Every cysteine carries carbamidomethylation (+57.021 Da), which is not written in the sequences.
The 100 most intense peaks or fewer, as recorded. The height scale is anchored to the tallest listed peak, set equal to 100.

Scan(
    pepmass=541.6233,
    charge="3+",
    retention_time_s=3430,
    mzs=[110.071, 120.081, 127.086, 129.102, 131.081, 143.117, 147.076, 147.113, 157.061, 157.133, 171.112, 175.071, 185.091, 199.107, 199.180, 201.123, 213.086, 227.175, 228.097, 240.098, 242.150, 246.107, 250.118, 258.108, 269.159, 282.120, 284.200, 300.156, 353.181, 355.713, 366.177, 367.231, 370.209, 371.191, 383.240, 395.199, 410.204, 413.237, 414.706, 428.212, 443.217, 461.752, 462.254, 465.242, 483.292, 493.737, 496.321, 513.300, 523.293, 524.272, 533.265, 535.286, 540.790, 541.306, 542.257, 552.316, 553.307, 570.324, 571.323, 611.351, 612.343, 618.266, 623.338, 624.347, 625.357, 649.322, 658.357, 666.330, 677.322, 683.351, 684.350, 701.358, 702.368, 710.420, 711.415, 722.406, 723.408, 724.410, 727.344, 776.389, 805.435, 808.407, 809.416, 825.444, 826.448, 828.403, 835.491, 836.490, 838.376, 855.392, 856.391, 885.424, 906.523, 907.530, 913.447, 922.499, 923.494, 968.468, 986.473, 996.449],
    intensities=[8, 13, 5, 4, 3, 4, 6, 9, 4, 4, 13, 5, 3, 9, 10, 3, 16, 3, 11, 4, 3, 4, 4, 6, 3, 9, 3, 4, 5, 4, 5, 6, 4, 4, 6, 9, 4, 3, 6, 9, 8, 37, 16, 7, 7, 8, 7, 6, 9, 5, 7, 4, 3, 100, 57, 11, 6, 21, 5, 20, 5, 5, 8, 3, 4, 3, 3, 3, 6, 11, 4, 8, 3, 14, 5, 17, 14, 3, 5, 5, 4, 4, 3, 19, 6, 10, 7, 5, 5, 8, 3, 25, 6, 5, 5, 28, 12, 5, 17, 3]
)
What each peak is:
mz,ion
461.75,y8 2+
922.50,y8
570.32,b5
611.35,y5
825.44,y7
462.25,y8 2+ iso1
710.42,y6
923.49,y8 iso1
552.32,b5-H2O
683.35,b6-H2O
147.11,y1
701.36,b6
110.07,Imm-H
465.24,internal VDLH
483.29,b4
496.32,y4
383.24,y3
826.45,y7 iso1
677.32,internal PDVDLH
366.18,internal DLH
571.32,b5 iso1
913.45,b8
353.18,b3-NH3
129.10,y1-H2O
355.71,y6 2+
684.35,b6-H2O iso1
370.21,b3
242.15,b4 2+
Rank 1: (carb)-TPKISMPDVDLHVK
Confidence: 70%
Other contenders: TPK(carb)ISMPDVDLHVK, 10%

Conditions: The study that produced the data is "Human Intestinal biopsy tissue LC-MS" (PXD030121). This sample is of Homo sapiens origin. Sample details: material: colon biopsy tissue; clinical group: severe ulcerative colitis; treatment: none (no infliximab history). Digestion protease: trypsin. The measurements used Orbitrap Exploris 480 as the mass spectrometer and HCD for fragmentation.